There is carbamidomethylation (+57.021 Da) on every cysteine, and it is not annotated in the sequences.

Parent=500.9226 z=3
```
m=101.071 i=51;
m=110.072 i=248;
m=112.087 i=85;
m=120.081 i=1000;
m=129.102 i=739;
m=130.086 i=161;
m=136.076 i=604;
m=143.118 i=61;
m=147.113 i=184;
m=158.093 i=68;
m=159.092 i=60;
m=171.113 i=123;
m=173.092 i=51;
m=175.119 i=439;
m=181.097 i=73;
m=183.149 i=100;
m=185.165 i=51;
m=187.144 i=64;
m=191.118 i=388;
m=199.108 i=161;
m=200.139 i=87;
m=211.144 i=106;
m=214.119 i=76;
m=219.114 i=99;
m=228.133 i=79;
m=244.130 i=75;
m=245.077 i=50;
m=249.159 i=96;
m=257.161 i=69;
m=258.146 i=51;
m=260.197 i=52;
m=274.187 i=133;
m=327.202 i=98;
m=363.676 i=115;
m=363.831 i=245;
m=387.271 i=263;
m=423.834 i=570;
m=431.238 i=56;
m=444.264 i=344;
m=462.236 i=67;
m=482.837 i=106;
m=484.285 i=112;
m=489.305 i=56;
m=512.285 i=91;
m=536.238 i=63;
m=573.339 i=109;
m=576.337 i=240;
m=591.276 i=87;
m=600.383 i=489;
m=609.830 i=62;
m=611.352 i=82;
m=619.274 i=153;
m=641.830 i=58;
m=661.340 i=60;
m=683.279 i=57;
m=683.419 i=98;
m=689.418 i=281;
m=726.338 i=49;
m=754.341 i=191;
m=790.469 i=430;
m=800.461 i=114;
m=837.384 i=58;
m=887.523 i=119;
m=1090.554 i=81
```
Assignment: AFKDEYM(+15.99)VNLVR, confident
Formula: C67H105N17O20S
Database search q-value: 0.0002
Taxon: Homo sapiens
Observed mass: 1499.746 Da
Fragment matches:
ion	m/z
immonium R-NH3	112.087
immonium F	120.081
immonium Y	136.076
y1-NH3	158.093
y1	175.119
a2	191.118
b2	219.114
y2-NH3	257.161
y2	274.187
int(VNL)	327.202
y3	387.271
b4	462.236
y4-NH3	484.285
int(KDEY)	536.238
b5	591.276
y5	600.383
y10-CH4SO²⁺	609.830
y10²⁺	641.830
y6-CH4SO	683.419
b6	754.341
b7-CH4SO	837.384
y9-CH4SO	1090.554
Probable second peptide in the scan: IPTISTQLK/2 at m/z 500.81, with y1 147.113, b2 211.144, y2 260.197, y4 489.305, y5 576.337, y6 689.418, y7 790.469, y8 887.523

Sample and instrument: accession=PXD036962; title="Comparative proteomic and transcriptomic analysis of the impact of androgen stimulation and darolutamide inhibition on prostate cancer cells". organism=Homo sapiens. Sample details: strain: VCaP; material: prostate cancer cell line. Proteolysis was carried out with trypsin. Instrument: Q Exactive Plus, HCD.